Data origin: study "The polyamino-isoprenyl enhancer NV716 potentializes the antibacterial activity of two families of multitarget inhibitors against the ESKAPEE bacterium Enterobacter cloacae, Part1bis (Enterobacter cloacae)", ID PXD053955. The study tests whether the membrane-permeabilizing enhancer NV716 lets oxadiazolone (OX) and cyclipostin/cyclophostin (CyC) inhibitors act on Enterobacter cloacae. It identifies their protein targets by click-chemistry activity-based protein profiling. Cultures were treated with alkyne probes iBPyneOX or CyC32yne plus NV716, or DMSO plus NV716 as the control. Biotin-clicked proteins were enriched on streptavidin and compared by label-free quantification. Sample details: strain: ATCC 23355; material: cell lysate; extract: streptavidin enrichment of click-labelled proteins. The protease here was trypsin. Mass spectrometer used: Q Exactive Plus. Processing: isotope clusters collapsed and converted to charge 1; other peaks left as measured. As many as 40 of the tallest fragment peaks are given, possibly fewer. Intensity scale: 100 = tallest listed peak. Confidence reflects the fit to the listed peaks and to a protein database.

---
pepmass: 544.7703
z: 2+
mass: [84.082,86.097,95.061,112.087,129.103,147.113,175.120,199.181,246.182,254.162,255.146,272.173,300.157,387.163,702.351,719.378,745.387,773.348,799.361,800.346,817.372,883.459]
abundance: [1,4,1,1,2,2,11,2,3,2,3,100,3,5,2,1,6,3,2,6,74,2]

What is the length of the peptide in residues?
The peptide has 9 residues.

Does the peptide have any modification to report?
No, none.

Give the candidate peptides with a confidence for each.
RDDTLTDPR
Estimated probability: 0.98
Alternatives: -

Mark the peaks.
86.097 is imm. L/I, 112.087 is imm. R-NH3, 175.120 is y1, 254.162 is y2-H2O, 255.146 is y2-NH3, 272.173 is y2, 387.163 is b3, 702.351 is b6, 799.361 is b7-H2O, 800.346 is b7-NH3, 817.372 is b7

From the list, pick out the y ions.
y1 and y2.

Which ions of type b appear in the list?
b3, b6 and b7.